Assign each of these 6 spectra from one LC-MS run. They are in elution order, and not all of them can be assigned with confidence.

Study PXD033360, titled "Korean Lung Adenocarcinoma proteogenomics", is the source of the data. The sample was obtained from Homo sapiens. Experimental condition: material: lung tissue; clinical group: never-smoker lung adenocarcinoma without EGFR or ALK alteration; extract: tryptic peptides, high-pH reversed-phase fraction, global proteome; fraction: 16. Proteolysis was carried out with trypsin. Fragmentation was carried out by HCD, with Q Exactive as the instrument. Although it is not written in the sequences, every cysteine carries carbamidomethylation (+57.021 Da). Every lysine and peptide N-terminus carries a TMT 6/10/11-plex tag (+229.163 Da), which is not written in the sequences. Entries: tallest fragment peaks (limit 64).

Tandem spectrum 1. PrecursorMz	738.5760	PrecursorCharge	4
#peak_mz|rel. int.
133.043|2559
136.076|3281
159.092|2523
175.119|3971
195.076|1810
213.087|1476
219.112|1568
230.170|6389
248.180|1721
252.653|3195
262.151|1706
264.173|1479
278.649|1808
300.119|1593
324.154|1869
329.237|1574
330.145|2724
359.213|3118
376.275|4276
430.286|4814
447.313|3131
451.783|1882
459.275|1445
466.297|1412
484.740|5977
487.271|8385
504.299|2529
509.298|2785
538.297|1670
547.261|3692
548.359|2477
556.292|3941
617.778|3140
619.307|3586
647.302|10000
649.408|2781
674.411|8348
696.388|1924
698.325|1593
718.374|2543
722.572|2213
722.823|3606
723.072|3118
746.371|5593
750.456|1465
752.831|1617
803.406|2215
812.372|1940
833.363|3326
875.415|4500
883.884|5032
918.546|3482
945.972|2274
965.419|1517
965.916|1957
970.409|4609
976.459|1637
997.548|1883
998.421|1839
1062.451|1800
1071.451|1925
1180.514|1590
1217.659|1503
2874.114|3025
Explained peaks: 647.302: b3, 487.271: b2, 230.170: intact tag, 484.740: y7²⁺, 746.371: b4, 883.884: y14²⁺, 875.415: b5, 175.119: y1, 722.823: p-CH4SO⁴⁺ M+1, 619.307: a3, 833.363: y13²⁺, 136.076: imm(Y), 359.213: b1, 723.072: p-CH4SO⁴⁺ M+2, 133.043: imm(C(cam)), 718.374: a4, 159.092: imm(W), 722.572: p-CH4SO⁴⁺, 965.916: y15²⁺ M+1, 812.372: y6, 262.151: y2, 538.297: y4, 698.325: y5, 1180.514: y9-NH3, 965.419: y15²⁺, 459.275: a2
Leading candidate: EQCVEM[Oxidation]YTD[Dehydrated]GQWNDRNCLYSR (75%); else EQCVEM[Oxidation]YTDGQWND[Dehydrated]RNCLYSR (10%); else other (15%)
The site of the modification is ambiguous.

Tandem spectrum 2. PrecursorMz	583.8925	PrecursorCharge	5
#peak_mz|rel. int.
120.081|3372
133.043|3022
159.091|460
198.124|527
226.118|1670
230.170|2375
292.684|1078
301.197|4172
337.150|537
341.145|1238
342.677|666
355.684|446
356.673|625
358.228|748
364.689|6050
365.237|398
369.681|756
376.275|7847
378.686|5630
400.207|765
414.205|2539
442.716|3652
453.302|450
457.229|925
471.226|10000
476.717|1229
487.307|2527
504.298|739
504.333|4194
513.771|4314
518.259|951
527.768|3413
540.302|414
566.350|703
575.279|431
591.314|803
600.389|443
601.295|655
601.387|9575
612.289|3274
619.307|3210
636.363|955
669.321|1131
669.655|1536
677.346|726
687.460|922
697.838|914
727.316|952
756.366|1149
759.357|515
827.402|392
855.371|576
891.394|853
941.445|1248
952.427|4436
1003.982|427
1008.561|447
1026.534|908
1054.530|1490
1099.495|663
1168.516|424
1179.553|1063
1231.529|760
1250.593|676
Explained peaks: 471.226: b7²⁺, 601.387: y3, 376.275: y1, 378.686: b4²⁺, 504.333: y2, 301.197: y3²⁺, 442.716: b6²⁺, 527.768: b8²⁺, 120.081: imm(F), 619.307: b3, 133.043: imm(C(cam)), 414.205: b5²⁺, 487.307: y2-NH3, 230.170: intact tag, 226.118: PQ internal, 669.655: b16³⁺ M+1, 1054.530: b8, 941.445: b7, 341.145: PQD internal, 756.366: b4, 669.321: b16³⁺, 292.684: y3-NH3²⁺, 518.259: b2, 697.838: b11²⁺, 1026.534: a8, 591.314: a3, 400.207: WRG internal, 369.681: b4-H2O²⁺, 358.228: b1, 677.346: y15³⁺, 601.295: b3-H2O, 198.124: PQ-CO internal, 159.091: imm(W), 827.402: b5
Leading candidate: QCTHAGGLPQDWRGPDFCPQK with an M+2 precursor (99%)
Modified residues: only the fixed ones
Source protein: Mucin-5AC (MUC5AC, P98088)
Stretches of unproven order: P9-D11, W12-D16, F17-C18

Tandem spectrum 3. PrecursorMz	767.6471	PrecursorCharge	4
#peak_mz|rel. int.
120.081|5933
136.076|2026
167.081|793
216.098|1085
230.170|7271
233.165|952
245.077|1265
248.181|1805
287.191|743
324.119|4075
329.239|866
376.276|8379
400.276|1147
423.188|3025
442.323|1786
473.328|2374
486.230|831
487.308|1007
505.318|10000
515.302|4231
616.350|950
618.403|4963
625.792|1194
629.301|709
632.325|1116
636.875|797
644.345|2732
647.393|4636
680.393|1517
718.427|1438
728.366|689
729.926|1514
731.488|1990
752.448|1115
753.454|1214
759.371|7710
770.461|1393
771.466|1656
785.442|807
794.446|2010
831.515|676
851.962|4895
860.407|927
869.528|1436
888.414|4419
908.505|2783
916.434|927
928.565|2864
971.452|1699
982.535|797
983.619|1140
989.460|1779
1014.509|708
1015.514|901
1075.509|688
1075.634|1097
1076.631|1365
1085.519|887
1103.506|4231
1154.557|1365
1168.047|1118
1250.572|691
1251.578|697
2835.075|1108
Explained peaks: 505.318: y2, 376.276: y1, 759.371: b5, 230.170: intact tag, 120.081: imm(F), 618.403: y3, 851.962: y12²⁺, 888.414: b6, 515.302: b3, 1103.506: b8, 908.505: y13²⁺, 644.345: b4, 794.446: y11²⁺, 731.488: y4, 989.460: b7, 971.452: b7-H2O, 680.393: y9²⁺, 729.926: y10²⁺, 245.077: DE internal, 400.276: b2, 1168.047: b18²⁺, 216.098: TN internal, 487.308: a3, 616.350: a4, 785.442: y11-H2O²⁺, 636.875: y8²⁺, 287.191: b1, 1251.578: b9 M+1, 1250.572: b9, 1075.509: a8
Leading candidate: GLDEDETNFLDEVSRQQELIEK with an M+2 precursor (99%)
Modified residues: only the fixed ones
Source protein: PSME3-interacting protein (PSME3IP1, Q9GZU8)
Stretches of unproven order: R15-E18

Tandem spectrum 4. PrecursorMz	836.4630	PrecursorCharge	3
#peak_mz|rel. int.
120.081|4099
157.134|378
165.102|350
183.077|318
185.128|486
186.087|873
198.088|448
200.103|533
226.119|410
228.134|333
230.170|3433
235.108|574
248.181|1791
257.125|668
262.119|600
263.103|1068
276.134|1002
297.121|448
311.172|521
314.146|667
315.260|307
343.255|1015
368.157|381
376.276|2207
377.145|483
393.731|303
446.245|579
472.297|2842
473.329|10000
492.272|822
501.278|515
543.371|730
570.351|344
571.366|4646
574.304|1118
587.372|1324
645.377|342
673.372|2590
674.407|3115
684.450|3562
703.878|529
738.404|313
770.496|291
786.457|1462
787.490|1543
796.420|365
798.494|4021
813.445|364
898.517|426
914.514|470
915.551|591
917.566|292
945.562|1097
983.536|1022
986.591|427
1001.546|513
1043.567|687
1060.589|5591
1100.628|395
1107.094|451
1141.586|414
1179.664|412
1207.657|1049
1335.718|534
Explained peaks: 473.329: y2, 1060.589: b7, 571.366: b3, 120.081: imm(F), 798.494: b5, 684.450: b4, 230.170: intact tag, 674.407: y4, 472.297: b2, 376.276: y1, 787.490: y5, 587.372: y3, 945.562: b6, 263.103: FD internal, 1207.657: b8, 343.255: b1, 276.134: FQ internal, 186.087: AN internal, 543.371: a3, 1043.567: b7-NH3, 257.125: ANA internal, 314.146: QAN internal, 262.119: NF internal, 915.551: y6, 235.108: FD-CO internal, 1335.718: b9, 200.103: QA internal, 377.145: NFD internal, 986.591: y7, 898.517: y6-NH3, 1179.664: a8, 1100.628: y8, 570.351: y3-NH3, 228.134: LN internal, 315.260: a1, 917.566: a6, 770.496: a5
Leading candidate: LEVLNFDFQANAQLSNPK with an M+1 precursor (99%)
Modified residues: only the fixed ones
Source protein: Apolipoprotein B-100 (APOB, P04114)
Stretches of unproven order: none

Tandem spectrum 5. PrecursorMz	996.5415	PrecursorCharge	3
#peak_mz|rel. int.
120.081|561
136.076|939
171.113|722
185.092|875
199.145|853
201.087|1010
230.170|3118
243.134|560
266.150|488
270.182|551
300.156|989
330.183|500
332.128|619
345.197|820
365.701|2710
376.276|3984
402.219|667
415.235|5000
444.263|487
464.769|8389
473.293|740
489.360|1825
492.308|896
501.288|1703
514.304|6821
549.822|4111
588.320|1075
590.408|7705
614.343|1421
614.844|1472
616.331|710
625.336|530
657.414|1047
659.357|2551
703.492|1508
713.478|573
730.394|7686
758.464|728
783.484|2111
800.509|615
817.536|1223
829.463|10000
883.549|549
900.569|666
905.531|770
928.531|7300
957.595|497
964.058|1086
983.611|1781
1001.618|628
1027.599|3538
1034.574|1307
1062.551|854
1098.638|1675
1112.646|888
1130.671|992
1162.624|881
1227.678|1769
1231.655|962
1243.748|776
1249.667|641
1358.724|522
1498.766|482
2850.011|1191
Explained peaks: 829.463: b7, 590.408: y3, 730.394: b6, 928.531: b8, 376.276: y1, 1027.599: b9, 230.170: intact tag, 659.357: b5, 489.360: y2, 1227.678: b11, 501.288: b3, 1098.638: b10, 703.492: y4, 817.536: y5, 588.320: b4, 201.087: AE internal, 1130.671: y8-CH4SO, 300.156: VAE internal, 136.076: imm(Y), 199.145: VV internal, 345.197: b1, 1243.748: y9-CH4SO, 473.293: a3, 171.113: AV internal, 402.219: b2, 900.569: y6-CH4SO, 1001.618: y7-CH4SO, 332.128: AEM internal, 800.509: y5-NH3, 243.134: LE internal, 270.182: AVV internal, 1358.724: b12, 1498.766: b14-H2O
Leading candidate: DGVSAAVVVAEMASYLETM[Oxidation]NITLK with an M+1 precursor (85%); else other (15%)
Modified residues: oxidation on M19
Source protein: Glucose 1,6-bisphosphate synthase (PGM2L1, Q6PCE3)
Stretches of unproven order: A13-M19

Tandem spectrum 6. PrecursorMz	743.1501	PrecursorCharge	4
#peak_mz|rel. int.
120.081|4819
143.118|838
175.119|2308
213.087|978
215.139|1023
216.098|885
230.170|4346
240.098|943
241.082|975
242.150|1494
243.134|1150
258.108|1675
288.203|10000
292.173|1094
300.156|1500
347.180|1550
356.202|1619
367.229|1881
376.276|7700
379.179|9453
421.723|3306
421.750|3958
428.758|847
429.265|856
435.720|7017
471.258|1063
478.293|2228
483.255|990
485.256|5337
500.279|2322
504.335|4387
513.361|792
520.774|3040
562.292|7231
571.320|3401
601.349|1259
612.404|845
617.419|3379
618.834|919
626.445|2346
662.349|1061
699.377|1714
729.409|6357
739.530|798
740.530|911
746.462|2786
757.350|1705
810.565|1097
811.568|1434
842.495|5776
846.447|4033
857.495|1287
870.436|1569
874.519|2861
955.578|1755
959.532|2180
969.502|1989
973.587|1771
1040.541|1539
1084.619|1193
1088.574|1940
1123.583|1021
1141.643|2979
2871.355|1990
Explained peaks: 288.203: y2, 379.179: b4²⁺, 562.292: b8-H2O²⁺, 435.720: b5²⁺, 485.256: b6²⁺, 120.081: imm(F), 230.170: intact tag, 846.447: y7, 571.320: y5, 520.774: b7²⁺, 500.279: y4, 175.119: y1, 959.532: y8, 969.502: b6, 1088.574: y9, 367.229: b1, 699.377: y6, 757.350: b4, 258.108: QE internal, 870.436: b5, 1040.541: b7, 242.150: QL internal, 243.134: EL internal, 662.349: b10-H2O²⁺, 215.139: TL internal, 1123.583: b8-H2O, 483.255: y4-NH3, 213.087: PD internal, 240.098: QE-H2O internal, 618.834: b9-H2O²⁺, 216.098: SQ internal
Leading candidate: HQM[Oxidation]DLVATLSQLGLQELFQAPDLR with an M+1 precursor (98%)
Modified residues: oxidation on M3
Source protein: Alpha-2-antiplasmin (SERPINF2, P08697)
Stretches of unproven order: Q2-D4, T8-Q15, P21-D22